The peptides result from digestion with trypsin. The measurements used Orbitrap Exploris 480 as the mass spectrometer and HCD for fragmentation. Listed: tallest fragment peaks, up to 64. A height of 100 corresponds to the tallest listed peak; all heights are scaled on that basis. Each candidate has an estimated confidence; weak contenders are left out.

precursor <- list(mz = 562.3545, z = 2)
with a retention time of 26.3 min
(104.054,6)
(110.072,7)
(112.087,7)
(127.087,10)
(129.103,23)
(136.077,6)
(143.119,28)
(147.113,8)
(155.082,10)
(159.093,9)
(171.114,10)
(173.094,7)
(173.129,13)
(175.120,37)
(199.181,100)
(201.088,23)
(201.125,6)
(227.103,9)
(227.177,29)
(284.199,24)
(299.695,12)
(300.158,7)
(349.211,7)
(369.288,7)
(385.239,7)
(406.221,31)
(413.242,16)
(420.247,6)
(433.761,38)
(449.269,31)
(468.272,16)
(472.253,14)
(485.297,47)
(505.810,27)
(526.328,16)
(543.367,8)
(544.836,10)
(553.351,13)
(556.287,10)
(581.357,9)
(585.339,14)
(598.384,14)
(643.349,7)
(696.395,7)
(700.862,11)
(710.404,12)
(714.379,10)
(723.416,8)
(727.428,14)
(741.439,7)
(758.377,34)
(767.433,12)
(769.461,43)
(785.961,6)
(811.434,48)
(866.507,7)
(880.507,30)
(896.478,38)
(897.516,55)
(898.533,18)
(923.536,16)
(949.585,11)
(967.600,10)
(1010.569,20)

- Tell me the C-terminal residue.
  Arginine (R)

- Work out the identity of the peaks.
  175.120 = y1 | 485.297 = y4 | 598.384 = y5 | 299.695 = y5(2+) | 727.428 = y6 | 449.269 = y8(2+) | 505.810 = y9(2+) | 227.177 = b2 | 284.199 = b3 | 526.328 = b5 | 949.585 = b9 | 468.272 = y4-NH3 | 581.357 = y5-NH3 | 710.404 = y6-NH3 | 880.507 = y8-NH3 | 199.181 = a2 | 553.351 = precursor-H2O(2+) | 127.087 = internal PG-CO | 143.119 = internal IG-CO | 155.082 = internal PG | 171.114 = internal IG | 300.158 = internal GLE | 413.242 = internal IGLE | 112.087 = R-NH3 immonium

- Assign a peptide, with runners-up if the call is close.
  - LIGLEIPGRR	near certain
Looks chimeric with: LSGPPEAILAR, 2+, precursor 562.33. Ions: 201.125 = b2 | 543.367 = y5 | 769.461 = y7 | 923.536 = y9 | 1010.569 = y10